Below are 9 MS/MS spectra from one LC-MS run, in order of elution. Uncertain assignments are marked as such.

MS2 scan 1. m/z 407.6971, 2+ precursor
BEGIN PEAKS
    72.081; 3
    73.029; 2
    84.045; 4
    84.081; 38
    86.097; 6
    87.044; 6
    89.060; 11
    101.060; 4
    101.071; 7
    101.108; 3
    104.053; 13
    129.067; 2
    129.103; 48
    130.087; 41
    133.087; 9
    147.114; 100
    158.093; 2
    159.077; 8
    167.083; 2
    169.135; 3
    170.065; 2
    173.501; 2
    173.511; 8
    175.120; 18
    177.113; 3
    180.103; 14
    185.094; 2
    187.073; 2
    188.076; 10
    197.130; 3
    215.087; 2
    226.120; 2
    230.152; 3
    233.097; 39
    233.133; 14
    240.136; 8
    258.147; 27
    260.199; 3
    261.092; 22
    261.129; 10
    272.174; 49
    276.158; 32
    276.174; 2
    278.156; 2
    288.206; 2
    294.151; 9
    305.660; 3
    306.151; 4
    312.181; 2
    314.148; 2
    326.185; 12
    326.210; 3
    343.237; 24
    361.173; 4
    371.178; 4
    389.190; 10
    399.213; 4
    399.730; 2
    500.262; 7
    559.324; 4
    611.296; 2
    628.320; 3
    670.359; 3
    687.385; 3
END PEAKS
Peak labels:
mz,ion
175.120,y1
312.181,y2
399.213,y3
500.262,y4
628.320,y5
187.073,b2
158.093,y1-NH3
611.296,y5-NH3
305.660,y5-H2O^2
306.151,y5-NH3^2
159.077,a2
84.045,immonium Q-NH3
101.071,immonium Q
Assignment: DAQTSHR, 90%
Explained intensity: 9% | Order taken from the database: D1-A2

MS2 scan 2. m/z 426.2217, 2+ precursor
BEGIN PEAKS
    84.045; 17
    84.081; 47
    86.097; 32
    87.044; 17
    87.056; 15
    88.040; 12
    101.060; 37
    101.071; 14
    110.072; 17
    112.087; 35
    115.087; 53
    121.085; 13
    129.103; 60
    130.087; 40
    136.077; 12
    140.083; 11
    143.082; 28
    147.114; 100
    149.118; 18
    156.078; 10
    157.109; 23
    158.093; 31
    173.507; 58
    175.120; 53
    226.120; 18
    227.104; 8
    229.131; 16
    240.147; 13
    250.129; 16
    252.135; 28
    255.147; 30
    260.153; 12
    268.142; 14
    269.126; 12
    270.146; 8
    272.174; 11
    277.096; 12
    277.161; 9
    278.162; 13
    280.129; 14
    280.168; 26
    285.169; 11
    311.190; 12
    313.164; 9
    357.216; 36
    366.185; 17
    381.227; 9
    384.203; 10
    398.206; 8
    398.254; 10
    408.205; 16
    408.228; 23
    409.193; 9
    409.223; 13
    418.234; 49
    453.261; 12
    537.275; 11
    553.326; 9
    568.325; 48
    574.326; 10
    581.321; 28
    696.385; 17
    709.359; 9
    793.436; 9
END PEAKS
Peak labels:
mz,ion
147.114,y1
537.275,y5
709.359,y7
143.082,b2
129.103,y1-H2O
130.087,y1-NH3
115.087,a2
84.081,immonium K-NH3
Assignment: AAATAAM(ox)TK, 90%
Explained intensity: 25% | Order taken from the database: A3-T4, A5-T8

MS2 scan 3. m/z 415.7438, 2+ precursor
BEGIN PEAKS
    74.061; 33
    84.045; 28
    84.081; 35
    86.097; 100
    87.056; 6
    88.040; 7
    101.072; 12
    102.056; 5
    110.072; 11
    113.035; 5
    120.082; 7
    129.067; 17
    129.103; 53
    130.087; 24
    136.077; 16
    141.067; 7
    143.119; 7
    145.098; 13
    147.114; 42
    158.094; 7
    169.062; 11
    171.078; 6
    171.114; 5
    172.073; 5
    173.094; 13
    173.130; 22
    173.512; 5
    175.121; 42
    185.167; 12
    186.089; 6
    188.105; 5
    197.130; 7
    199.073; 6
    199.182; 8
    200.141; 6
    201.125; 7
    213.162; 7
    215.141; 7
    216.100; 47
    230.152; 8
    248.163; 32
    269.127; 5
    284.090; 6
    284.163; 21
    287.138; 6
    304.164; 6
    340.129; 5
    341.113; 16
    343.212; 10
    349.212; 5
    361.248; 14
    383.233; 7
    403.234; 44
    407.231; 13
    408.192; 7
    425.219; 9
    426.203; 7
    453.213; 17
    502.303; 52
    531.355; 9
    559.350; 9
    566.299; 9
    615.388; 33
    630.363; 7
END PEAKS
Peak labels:
mz,ion
175.121,y1
304.164,y2
403.234,y3
502.303,y4
615.388,y5
216.100,b2
158.094,y1-NH3
287.138,y2-NH3
199.073,b2-NH3
74.061,a1
188.105,a2
407.231,precursor-NH3^2
84.045,immonium E-H2O
86.097,immonium L/I
87.056,immonium N
102.056,immonium E
Assignment: TNIVVER, 99%
Explained intensity: 43% | Order taken from the database: T1-N2

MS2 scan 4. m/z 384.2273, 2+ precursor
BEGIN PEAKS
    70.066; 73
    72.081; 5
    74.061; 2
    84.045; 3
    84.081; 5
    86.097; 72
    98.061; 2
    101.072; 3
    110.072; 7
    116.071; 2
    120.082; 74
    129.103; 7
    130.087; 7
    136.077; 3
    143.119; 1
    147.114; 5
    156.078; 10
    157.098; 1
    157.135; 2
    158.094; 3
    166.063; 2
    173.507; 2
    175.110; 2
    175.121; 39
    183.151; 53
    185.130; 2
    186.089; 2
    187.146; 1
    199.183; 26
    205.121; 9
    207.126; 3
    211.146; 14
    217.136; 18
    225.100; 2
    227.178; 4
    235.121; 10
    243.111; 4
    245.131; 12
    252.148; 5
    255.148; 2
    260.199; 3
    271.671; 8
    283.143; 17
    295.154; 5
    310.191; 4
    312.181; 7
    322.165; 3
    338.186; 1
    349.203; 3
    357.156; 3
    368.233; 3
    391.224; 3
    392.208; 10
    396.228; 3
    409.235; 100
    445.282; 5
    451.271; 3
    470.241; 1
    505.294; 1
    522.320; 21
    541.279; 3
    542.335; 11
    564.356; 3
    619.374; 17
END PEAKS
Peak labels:
mz,ion
147.114,y1
541.279,y5
227.178,b2
129.103,y1-H2O
130.087,y1-NH3
199.183,a2
84.045,immonium E-H2O
84.081,immonium K-NH3
86.097,immonium L/I
110.072,immonium H
Assignment: LIGHEAK, 55%

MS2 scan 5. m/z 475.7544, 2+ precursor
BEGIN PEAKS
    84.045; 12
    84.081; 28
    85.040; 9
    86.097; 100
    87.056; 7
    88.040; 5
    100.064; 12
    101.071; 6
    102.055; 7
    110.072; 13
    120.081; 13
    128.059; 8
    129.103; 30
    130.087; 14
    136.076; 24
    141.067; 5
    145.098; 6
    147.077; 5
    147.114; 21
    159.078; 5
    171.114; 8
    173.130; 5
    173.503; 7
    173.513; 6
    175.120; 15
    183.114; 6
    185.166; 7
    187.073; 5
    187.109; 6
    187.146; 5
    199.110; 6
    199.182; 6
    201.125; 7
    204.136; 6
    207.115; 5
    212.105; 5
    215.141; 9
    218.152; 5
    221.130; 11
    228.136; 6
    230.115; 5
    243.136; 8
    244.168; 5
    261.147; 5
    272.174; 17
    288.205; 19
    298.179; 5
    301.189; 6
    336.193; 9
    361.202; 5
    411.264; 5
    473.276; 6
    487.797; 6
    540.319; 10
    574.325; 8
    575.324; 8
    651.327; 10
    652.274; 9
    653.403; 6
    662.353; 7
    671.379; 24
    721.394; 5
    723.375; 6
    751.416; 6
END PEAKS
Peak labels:
mz,ion
147.114,y1
723.375,y6
228.136,b2
575.324,b5
129.103,y1-H2O
130.087,y1-NH3
84.081,immonium K-NH3
86.097,immonium L/I
87.056,immonium N
88.040,immonium D
136.076,immonium Y
Assignment: LNYALNDK, 55%

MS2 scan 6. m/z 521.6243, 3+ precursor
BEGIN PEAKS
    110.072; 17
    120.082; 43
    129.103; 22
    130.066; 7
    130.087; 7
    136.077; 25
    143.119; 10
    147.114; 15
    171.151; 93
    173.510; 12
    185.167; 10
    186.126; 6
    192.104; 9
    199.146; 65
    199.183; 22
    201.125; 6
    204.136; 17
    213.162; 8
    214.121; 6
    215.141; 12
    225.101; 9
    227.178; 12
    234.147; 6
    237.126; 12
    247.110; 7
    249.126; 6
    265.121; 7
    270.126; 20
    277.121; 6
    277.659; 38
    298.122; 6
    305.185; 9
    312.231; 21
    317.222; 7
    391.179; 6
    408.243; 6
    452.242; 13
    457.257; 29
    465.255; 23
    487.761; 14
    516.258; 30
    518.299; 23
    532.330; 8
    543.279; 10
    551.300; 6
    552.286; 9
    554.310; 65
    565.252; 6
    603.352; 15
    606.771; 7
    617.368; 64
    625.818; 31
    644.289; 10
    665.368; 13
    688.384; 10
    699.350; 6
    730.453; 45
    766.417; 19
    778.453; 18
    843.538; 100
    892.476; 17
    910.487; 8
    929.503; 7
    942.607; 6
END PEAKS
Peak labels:
mz,ion
457.257,y4
554.310,y5
277.659,y5^2
910.487,b8
688.384,b6-H2O
892.476,b8-H2O
215.141,a2
110.072,immonium H
120.082,immonium F
Assignment: ELLVHNFGVPPNAR, 60%

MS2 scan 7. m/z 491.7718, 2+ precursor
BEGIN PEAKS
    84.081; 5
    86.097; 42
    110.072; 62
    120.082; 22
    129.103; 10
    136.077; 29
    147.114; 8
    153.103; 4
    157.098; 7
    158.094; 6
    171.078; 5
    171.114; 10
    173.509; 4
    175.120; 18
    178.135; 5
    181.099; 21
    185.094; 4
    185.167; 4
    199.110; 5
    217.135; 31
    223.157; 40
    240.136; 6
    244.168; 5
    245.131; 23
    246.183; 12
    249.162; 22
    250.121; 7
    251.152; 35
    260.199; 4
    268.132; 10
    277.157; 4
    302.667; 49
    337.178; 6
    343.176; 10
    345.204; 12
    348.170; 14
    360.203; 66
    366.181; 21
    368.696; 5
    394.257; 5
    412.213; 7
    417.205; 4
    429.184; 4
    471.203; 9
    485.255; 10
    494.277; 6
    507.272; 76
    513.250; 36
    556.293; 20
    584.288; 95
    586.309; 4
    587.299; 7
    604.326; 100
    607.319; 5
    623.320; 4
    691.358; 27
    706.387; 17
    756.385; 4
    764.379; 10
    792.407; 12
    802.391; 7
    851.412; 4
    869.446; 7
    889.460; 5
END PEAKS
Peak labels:
mz,ion
147.114,y1
260.199,y2
607.319,y5
706.387,y6
869.446,y7
277.157,b2
129.103,y1-H2O
249.162,a2
84.081,immonium K-NH3
86.097,immonium L/I
136.077,immonium Y
Assignment: LYVDMTIK, 90%
Explained intensity: 14% | Order taken from the database: D4-T6

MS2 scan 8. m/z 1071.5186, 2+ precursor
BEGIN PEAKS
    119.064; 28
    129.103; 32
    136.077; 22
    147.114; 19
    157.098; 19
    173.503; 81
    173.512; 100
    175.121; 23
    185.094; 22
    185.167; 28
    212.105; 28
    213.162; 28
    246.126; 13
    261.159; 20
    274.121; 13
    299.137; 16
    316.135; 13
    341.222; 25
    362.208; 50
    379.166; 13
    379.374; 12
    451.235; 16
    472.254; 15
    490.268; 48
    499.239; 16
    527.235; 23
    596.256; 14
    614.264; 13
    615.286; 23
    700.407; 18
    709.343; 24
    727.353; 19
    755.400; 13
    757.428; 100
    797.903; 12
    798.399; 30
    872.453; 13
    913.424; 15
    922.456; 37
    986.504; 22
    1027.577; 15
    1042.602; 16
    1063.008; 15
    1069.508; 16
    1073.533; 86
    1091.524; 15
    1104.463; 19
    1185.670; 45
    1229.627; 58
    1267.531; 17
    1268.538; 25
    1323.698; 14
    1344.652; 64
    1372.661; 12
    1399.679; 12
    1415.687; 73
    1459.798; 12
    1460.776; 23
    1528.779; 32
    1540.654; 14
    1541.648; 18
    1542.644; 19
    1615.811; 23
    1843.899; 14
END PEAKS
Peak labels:
mz,ion
147.114,y1
261.159,y2
362.208,y3
490.268,y4
700.407,y6
757.428,y7
872.453,y8
986.504,y9
1073.533,y10
1229.627,y12
1344.652,y13
1415.687,y14
1528.779,y15
1615.811,y16
1843.899,y18
922.456,y18^2
185.094,b2
299.137,b3
527.235,b5
614.264,b6
727.353,b7
913.424,b9
1069.508,b11
129.103,y1-H2O
472.254,y4-H2O
379.166,b4-NH3
596.256,b6-H2O
709.343,b7-H2O
157.098,a2
499.239,a5
1063.008,precursor-NH3^2
212.105,int PN
316.135,int PMS
615.286,int PMSLAD
Assignment: SPNPMSLADGVSNDGPIQTNK, 99%
Explained intensity: 58% | Order taken from the database: S1-P2, P4-M5, G10-V11, P16-I17

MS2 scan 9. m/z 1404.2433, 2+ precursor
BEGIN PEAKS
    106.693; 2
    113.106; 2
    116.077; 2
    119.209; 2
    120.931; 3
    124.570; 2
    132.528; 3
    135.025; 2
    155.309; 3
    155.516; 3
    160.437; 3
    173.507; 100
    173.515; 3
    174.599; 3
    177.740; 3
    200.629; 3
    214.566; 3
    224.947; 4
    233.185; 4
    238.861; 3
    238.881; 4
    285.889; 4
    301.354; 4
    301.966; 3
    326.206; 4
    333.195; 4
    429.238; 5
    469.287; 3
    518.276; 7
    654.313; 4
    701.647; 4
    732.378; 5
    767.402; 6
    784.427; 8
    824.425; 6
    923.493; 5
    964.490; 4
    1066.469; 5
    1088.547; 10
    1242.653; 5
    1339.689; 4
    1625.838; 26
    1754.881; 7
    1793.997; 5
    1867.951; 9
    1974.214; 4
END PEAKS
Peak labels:
mz,ion
333.195,y2
518.276,y4
732.378,y6
1088.547,y9
1625.838,y14
1754.881,y15
429.238,b4
784.427,b8
767.402,b8-NH3
824.425,b9-NH3
923.493,b10-NH3
Assignment: IDSLVANAGVLEPVQNVNEIDVNAWK, 90%
Explained intensity: 28% | Order taken from the database: I1-L4, V5-A8, G9-L11, P13-V17, N18-I20, D21-V22, N23-A24, W25-K26

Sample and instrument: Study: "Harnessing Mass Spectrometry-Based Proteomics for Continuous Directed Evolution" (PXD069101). Organism of origin: Saccharomyces cerevisiae. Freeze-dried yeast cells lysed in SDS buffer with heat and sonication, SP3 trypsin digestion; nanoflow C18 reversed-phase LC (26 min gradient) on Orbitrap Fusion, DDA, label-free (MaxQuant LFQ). The sample: method: nano C18 LC, Orbitrap Fusion DDA, label-free. The digestion used trypsin. Fragmentation used: HCD.